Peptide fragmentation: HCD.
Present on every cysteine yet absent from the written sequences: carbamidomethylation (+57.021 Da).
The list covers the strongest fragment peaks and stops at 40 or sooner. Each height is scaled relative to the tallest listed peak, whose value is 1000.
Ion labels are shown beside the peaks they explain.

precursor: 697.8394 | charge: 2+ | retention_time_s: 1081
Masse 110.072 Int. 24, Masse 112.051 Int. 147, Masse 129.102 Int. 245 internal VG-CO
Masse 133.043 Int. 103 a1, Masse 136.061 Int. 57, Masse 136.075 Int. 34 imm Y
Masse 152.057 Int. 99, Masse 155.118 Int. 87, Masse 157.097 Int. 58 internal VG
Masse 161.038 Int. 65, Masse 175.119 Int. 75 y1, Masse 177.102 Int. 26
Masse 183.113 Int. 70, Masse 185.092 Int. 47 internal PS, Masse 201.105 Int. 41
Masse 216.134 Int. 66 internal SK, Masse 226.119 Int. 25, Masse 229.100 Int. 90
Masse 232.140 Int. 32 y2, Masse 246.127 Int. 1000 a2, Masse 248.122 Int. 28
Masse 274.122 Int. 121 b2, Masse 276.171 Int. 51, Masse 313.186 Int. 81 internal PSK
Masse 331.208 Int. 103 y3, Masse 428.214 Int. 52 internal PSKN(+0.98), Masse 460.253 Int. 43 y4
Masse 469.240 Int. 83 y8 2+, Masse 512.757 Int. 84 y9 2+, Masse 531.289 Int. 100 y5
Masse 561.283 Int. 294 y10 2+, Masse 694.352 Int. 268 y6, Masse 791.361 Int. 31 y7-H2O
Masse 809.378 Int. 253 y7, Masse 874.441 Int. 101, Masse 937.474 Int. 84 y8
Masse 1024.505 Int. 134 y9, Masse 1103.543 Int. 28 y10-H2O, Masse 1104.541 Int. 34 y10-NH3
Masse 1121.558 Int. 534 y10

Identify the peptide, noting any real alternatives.
CLPSKN(+0.98)YAEVGR, probability 99%

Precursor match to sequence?
Theoretical m/z = 697.8403, thus error = -1.3 ppm.

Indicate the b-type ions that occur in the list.
b2.